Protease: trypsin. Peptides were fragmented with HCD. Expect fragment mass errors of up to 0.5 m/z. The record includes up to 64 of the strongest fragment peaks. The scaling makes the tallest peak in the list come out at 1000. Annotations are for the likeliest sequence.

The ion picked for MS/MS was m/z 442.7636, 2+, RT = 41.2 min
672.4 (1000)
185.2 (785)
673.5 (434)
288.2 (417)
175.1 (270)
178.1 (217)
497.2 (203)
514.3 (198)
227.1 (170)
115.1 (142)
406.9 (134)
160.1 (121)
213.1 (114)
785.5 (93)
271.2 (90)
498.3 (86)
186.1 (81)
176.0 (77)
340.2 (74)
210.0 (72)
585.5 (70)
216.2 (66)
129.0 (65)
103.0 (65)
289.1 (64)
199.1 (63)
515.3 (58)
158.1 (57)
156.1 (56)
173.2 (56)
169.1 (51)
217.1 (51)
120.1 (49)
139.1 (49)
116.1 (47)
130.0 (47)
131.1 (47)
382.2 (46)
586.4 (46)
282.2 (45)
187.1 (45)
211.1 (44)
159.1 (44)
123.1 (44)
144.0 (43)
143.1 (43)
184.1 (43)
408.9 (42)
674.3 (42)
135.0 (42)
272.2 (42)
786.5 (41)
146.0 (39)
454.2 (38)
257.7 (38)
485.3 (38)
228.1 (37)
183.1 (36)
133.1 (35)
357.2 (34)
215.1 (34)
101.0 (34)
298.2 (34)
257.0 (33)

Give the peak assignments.
175.1 [y1], 288.2 [y2], 514.3 [y4], 672.4 [y6], 785.5 [y7], 213.1 [b2], 158.1 [y1-NH3], 271.2 [y2-NH3], 497.2 [y4-NH3], 282.2 [b3-H2O], 185.2 [a2], 498.3 [y4-NH3 13C], 515.3 [y4 13C], 673.5 [y6 13C], 786.5 [y7 13C]

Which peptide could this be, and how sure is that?
VISAPELR
Chance of being right: 0.99